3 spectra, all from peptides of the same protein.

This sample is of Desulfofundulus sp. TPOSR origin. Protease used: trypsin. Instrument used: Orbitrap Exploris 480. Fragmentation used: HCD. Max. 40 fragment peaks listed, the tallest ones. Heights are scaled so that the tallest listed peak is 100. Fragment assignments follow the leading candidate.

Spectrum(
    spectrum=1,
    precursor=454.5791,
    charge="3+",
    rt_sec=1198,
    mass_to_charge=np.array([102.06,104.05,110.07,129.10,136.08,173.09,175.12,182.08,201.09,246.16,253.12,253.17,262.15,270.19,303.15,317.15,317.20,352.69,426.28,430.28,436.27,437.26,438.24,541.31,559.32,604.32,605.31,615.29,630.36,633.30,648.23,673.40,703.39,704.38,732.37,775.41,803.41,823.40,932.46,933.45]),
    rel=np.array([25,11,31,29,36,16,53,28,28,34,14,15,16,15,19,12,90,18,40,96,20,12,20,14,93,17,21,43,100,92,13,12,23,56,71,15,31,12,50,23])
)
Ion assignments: Imm-E at 102.06; Imm-Y at 136.08; int(AE-CO) at 173.09; y1 at 175.12; int(AE) at 201.09; y2 at 246.16; b2-NH3 at 303.15; b5++ at 317.15; y3 at 317.20; y4 at 430.28; y5-H2O at 541.31; y5 at 559.32; a5 at 605.31; b5-H2O at 615.29; y6 at 630.36; b5 at 633.30; a6 at 704.38; b6 at 732.37; a7 at 775.41; b7 at 803.41; b8 at 932.46
Peptide candidates:
1) YRPESVAEIAAR | very strong, 99%

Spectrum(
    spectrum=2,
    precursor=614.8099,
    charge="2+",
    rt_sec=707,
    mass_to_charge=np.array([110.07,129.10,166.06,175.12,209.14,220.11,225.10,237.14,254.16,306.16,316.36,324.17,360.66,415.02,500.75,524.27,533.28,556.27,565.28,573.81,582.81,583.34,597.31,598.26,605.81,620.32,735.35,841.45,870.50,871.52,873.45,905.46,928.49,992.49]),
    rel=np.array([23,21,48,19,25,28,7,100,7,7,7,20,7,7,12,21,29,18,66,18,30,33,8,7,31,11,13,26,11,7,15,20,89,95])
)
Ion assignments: Imm-H at 110.07; y1 at 175.12; a2 at 209.14; int(HS) at 225.10; b2 at 237.14; b3-H2O at 306.16; b3 at 324.17; y11-CH4SO++ at 533.28; y11-H2O++ at 556.27; y11++ at 565.28; prec-CH4SO++ at 582.81; prec-H2O++ at 605.81; y6 at 620.32; y7 at 735.35; y9 at 905.46; y10-CH4SO at 928.49; y10 at 992.49
Peptide candidates:
1) VHSGIDM(+15.99)GAGIR | very strong, 99%

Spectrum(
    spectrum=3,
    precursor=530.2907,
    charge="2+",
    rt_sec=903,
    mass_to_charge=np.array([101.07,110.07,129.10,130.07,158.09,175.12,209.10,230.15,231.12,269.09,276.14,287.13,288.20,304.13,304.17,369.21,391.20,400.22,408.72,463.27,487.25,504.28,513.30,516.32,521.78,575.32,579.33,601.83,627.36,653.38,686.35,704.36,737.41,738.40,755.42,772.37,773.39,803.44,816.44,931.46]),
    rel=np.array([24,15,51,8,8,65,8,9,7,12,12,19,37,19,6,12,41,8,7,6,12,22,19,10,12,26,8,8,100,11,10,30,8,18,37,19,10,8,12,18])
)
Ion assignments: Imm-H at 110.07; y1-NH3 at 158.09; y1 at 175.12; y2 at 288.20; y6++ at 408.72; y4 at 516.32; prec-NH3++ at 521.78; y5 at 653.38; b6 at 772.37; y6 at 816.44; y7 at 931.46
Peptide candidates:
1) KDYHLDLR | strong, 90%
Looks chimeric with: TKHALEEHKQIVEAISER, charge 4, m/z 530.29; its peaks: b2 at 230.15; y3 at 391.20; y4 at 504.28; y5 at 575.32; y6 at 704.36

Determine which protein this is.
TldD protein (SAMN02745219_01738, A0A1M6GHM3, Desulfofundulus thermosubterraneus).

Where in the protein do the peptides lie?
VHSGIDMGAGIR (44-55), KDYHLDLR (91-98), YRPESVAEIAAR (203-214).

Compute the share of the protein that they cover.
They cover 32 of 472 residues (7%).